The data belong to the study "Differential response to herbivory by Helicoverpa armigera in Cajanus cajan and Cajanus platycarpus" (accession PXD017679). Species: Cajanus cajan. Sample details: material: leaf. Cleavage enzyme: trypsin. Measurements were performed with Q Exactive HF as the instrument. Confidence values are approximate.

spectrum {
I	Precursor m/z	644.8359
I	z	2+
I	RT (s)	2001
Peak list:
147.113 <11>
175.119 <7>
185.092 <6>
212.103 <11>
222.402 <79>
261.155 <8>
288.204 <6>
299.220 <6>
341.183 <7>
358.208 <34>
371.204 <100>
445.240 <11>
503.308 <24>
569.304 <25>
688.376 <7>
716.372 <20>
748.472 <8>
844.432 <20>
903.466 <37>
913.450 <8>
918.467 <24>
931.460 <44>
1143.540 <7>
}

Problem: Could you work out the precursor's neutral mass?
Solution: It comes to 1287.657 Da, via (m/z − 1.00728) × 2.

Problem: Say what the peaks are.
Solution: 147.113 = y1 | 185.092 = int. SP | 212.103 = int. PN | 261.155 = y2 | 341.183 = y3-NH3 | 358.208 = y3 | 371.204 = b3 | 445.240 = y4 | 569.304 = b5 | 688.376 = a6 | 716.372 = b6 | 844.432 = b7 | 903.466 = a8 | 913.450 = b8-H2O | 918.467 = y8 | 931.460 = b8

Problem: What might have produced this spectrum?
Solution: RVDPTFQSPNK
Posterior probability: 0.99
Alternative assignments: none close